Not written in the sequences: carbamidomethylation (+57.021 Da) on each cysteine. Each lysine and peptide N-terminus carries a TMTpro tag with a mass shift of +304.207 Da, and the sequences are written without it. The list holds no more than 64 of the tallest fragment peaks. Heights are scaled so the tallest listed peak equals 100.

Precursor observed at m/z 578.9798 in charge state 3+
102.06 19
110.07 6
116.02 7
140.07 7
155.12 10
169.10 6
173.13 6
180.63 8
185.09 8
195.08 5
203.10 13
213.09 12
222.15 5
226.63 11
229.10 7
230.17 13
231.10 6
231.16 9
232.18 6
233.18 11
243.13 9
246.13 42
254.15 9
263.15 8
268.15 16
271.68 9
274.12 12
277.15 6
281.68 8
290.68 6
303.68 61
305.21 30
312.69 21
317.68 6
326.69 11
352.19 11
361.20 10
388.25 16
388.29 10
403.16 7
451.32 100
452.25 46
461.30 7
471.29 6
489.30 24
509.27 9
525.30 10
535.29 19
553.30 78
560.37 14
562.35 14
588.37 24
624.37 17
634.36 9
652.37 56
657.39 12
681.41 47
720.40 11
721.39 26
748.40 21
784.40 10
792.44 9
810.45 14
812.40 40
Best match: M(ox)TVCLETEK - high
Molecular formula: C61[13C]14H129N13[15N]4O24S2
Monoisotopic mass: 1733.9189 Da
Precursor mass error: -0.8 ppm
Share of listed intensity explained: 63%
Backbone bonds with an ion: 7 of 8
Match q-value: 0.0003
From protein: Biliverdin reductase A (BLVRA, P53004)
Position in protein: 201-209
Species: Homo sapiens
Measured neutral mass: 1733.918 Da
Order taken from the database: T7-E8
Peak identities:
* 102.06 = E immonium
* 203.10 = ET-CO internal
* 213.09 = ET-H2O internal
* 231.10 = ET internal
* 243.13 = LE internal
* 246.13 = CL-CO internal
* 274.12 = CL internal
* 281.68 = y2-H2O 2+
* 305.21 = intact tag
* 403.16 = CLE internal
* 451.32 = y1
* 452.25 = b1
* 489.30 = b2-CH4SO
* 525.30 = a2
* 535.29 = b2-H2O
* 553.30 = b2
* 562.35 = y2-H2O
* 588.37 = b3-CH4SO
* 624.37 = a3
* 634.36 = b3-H2O
* 652.37 = b3
* 681.41 = y3
* 748.40 = b4-CH4SO
* 784.40 = a4
* 792.44 = y4-H2O
* 810.45 = y4
* 812.40 = b4

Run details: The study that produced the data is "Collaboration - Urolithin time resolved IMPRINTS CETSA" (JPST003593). Sample species: Homo sapiens. The sample: strain: HEK293; material: cells; fraction: 8. The peptides result from digestion with trypsin. Mass spectrometer: Q Exactive. Fragmentation method: HCD.